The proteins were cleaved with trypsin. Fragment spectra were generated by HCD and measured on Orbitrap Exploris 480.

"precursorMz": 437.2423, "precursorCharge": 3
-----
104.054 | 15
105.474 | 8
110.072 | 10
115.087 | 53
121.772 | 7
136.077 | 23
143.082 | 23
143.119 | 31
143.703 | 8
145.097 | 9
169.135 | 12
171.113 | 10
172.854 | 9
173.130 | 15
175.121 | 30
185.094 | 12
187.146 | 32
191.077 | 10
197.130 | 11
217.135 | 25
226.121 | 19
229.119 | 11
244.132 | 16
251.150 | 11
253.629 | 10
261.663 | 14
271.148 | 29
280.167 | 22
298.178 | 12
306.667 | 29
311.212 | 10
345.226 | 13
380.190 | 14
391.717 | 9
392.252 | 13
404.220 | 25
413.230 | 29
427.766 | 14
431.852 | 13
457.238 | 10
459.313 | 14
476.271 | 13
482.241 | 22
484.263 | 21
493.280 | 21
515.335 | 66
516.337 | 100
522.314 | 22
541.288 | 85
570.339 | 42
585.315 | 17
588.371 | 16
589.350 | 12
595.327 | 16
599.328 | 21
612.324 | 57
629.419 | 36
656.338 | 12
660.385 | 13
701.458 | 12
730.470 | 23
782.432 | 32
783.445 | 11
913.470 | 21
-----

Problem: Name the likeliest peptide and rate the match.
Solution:
#1 VPSIMGLAGATHR (99%)

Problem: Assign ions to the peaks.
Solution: 104.054: imm(M), 110.072: imm(H), 169.135: a2, 175.121: y1, 197.130: b2, 271.148: y5²⁺, 280.167: int(PSI-H2O), 298.178: int(PSI), 306.667: y6²⁺, 391.717: y8²⁺, 404.220: y12³⁺, 413.230: y3, 457.238: y9²⁺, 484.263: y4, 541.288: y5, 585.315: b6, 599.328: int(PSIMGL), 612.324: y6, 782.432: y8, 913.470: y9